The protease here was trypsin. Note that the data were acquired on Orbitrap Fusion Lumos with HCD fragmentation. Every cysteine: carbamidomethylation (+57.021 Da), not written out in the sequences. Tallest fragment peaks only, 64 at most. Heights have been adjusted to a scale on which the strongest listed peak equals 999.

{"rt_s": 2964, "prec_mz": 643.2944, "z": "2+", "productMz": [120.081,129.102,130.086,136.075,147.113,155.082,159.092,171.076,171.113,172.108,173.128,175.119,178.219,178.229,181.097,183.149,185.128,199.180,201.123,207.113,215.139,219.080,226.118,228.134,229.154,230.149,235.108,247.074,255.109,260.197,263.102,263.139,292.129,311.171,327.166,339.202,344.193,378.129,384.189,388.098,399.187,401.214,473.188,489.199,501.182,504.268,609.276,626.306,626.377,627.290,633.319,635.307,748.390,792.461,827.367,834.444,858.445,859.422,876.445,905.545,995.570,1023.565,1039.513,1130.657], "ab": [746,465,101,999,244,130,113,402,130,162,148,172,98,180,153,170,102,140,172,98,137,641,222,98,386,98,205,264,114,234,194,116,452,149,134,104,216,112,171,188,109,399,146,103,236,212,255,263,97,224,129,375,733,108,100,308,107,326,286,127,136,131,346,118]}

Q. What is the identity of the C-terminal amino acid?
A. It is lysine (K).

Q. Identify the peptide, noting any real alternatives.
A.
1. DMYQIMDEIK - 0.99

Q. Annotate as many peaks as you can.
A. 147.113 [y1+]; 260.197 [y2+]; 504.268 [y4+]; 635.307 [y5+]; 748.390 [y6+]; 876.445 [y7+]; 1039.513 [y8+]; 247.074 [b2+]; 129.102 [y1-H2O+]; 130.086 [y1-NH3+]; 858.445 [y7-H2O+]; 859.422 [y7-NH3+]; 219.080 [a2+]; 489.199 [int. IMDE]; 136.075 [imm Y]